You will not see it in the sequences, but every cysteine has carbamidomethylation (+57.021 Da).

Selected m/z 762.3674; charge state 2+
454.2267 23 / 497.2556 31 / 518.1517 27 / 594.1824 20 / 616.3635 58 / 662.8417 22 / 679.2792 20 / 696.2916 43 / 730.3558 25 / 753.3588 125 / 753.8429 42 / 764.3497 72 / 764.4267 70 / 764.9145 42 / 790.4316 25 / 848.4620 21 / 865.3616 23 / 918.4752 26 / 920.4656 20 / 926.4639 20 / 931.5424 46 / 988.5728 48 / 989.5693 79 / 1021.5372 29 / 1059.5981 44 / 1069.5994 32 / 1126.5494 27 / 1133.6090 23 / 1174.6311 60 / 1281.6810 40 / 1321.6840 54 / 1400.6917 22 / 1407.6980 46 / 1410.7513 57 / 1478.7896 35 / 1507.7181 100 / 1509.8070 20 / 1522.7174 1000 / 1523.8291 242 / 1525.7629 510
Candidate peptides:
  DSM(ox)DAGTK(hib)ELQVK [70%]
Precursor neutral mass: 1522.720 Da
Explained peaks: b5-H2O+ (518.15), y5+ (616.36), prec-H2O++ (753.36), prec-NH3++ (753.84), y7+ (931.54), y8+ (988.57), y9+ (1059.60), y10+ (1174.63), y11+ (1321.68)

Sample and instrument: Taxonomy: Mus musculus. Recorded for this sample: material: kidney. Proteins were digested with trypsin. Instrument used: timsTOF Pro. The software merged each recognised isotope cluster into one peak at charge 1.